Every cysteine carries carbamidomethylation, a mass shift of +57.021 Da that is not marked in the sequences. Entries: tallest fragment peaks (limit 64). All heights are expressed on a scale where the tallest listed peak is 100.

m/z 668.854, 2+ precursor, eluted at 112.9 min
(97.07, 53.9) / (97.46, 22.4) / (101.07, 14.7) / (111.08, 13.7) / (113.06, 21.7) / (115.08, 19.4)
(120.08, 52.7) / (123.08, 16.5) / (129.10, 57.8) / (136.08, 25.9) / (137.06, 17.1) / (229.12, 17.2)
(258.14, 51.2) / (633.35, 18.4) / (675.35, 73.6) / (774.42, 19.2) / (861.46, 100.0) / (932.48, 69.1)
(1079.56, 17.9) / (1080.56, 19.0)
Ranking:
  SGLFASVTVWNR: 90%
Chemical formula: C61H93N17O17
Monoisotopic mass: 1335.6935 Da
Intensity explained: 57%
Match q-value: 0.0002
From protein: Uncharacterized protein (CHLRE_11g467617v5, A0A2K3D7G8)
Organism: Chlamydomonas reinhardtii
Residues whose order the peaks leave open: S1-L3, T8-R12
Fragment assignments:
y7	861.46
y5	675.35
y8	932.48
imm. F	120.08
b3	258.14
y6	774.42
y9 iso1	1080.56
y9	1079.56

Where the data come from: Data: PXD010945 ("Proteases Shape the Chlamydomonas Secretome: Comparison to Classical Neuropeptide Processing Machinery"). Biological source: Chlamydomonas reinhardtii. Conditions of this sample: material: soluble secretome of mating gametes; extract: SDS-PAGE gel slice, tryptic digest. Protein cleavage by trypsin. Instrument | Orbitrap Fusion.